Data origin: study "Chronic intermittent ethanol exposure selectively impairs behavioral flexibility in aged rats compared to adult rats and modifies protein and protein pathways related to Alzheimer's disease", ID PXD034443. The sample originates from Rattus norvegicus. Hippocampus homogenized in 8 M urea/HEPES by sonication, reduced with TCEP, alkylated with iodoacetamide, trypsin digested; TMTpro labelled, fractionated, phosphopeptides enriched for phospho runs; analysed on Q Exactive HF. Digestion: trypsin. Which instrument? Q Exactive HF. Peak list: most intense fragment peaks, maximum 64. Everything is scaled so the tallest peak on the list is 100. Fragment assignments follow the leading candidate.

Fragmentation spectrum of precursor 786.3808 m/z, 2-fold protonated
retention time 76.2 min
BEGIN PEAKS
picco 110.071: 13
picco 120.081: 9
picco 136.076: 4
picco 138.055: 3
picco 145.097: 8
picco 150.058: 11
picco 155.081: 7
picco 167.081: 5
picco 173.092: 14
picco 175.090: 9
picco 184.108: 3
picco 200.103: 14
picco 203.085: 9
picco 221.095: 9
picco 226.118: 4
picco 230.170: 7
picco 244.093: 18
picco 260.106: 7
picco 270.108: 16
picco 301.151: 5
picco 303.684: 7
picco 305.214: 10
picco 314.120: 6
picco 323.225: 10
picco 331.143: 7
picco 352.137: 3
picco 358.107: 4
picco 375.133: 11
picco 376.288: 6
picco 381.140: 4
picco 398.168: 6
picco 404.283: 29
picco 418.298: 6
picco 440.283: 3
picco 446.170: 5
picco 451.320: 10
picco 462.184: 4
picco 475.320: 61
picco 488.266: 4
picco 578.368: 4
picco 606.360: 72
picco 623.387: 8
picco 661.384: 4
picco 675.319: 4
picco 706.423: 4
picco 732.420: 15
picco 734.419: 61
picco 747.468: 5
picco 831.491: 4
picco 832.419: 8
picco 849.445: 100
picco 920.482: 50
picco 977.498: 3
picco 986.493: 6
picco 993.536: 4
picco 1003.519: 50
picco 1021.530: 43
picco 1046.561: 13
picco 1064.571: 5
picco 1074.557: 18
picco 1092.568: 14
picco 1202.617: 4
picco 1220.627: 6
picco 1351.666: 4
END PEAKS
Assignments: 145.097 internal AT-28; 150.058 y1; 155.081 internal AT-18; 173.092 internal AT; 200.103 internal AQ; 203.085 y2-18; 221.095 y2; 244.093 internal QD; 260.106 internal MQ; 301.151 internal TAQ; 305.214 whole tag; 331.143 internal AMQ; 352.137 y3; 375.133 internal MQD; 376.288 a1; 404.283 b1; 446.170 internal AMQD; 462.184 y4-18; 475.320 b2; 578.368 a3; 606.360 b3; 706.423 a4; 734.419 b4; 832.419 b5-17; 849.445 b5; 920.482 b6; 993.536 a7; 1003.519 b7-18; 1021.530 b7; 1064.571 a8; 1074.557 b8-18; 1092.568 b8; 1202.617 b9-18; 1220.627 b9; 1351.666 b10
Possible peptides:
* (tmtpro)-VAMQDATAQMAM (prob. 99%)
Modified residues: a TMTpro tag on the N-terminus
Molecular formula: C58[13C]7H111N15[15N]2O21S3
Bond coverage: 11 of 11
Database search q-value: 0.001
Protein's organism: Rattus norvegicus
Neutral mass: 1570.747 Da
Cleavage: one end was not made by the enzyme
Stretches of unproven order: none